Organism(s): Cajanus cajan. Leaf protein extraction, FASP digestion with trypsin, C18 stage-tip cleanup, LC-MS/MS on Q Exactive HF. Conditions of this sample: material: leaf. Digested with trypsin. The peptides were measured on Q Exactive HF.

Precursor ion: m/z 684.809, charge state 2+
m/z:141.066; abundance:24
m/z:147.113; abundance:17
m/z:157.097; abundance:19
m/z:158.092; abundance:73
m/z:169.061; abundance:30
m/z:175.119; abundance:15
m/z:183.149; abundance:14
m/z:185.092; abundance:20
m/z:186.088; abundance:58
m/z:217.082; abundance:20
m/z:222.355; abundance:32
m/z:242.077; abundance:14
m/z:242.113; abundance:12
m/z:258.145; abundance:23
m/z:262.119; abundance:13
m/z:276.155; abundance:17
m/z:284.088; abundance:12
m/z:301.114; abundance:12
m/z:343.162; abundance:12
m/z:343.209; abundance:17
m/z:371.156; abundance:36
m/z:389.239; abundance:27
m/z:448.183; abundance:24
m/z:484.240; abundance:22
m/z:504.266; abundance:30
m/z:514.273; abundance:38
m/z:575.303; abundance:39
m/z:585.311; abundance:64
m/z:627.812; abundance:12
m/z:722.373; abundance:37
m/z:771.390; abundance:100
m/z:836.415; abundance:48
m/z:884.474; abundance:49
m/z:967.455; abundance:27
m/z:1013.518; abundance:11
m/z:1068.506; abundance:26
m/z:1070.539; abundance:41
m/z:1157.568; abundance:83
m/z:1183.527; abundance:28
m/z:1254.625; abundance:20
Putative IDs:
* NADTMNFADIEK (confidence 99%)
Matched intensity: 46%; Backbone bonds with an ion: 10 of 11; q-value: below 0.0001; Species: Cajanus cajan; Measured neutral mass: 1367.603 Da; Order not fixed by the main ion series: N1-A2
Peak annotations:
147.113  y1
276.155  y2
389.239  y3
504.266  y4
575.303  y5
722.373  y6
836.415  y7
967.455  y8
1068.506  y9
1183.527  y10
186.088  b2
301.114  b3
258.145  y2-H2O
169.061  b2-NH3
284.088  b3-NH3
158.092  a2
217.082  int. DT
262.119  int. NF
448.183  int. NFAD
Probable co-eluting peptide: IPSGELWAGNPAR, charge 2, m/z 684.36; its peaks: y1 175.119, y3 343.209, b5 484.240, y5 514.273, y6 585.311, y7 771.390, y8 884.474, y9 1013.518, y10 1070.539, y11 1157.568, y12 1254.625